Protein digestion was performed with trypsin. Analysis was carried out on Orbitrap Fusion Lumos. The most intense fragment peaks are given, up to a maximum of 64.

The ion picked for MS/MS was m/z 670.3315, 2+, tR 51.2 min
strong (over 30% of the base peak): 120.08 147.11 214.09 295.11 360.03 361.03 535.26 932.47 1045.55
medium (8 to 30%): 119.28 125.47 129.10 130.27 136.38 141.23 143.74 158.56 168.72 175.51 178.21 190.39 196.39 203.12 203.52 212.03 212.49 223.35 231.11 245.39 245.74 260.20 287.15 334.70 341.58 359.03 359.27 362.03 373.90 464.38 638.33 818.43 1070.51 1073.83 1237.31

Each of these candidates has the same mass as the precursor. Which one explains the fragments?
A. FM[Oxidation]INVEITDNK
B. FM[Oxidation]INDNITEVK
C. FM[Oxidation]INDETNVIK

(C)

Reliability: 0.99
Matched peaks: y1 +K (147.11); y2 +I (260.20); y3 +V (359.27); y7 (818.43); y8 +N (932.47); y9 +I (1045.55); b2 +FM[Oxidation] (295.11); y1-H2O (129.10); b2-CH4SO (231.11); prec-CH4SO++ (638.33); F immonium (120.08)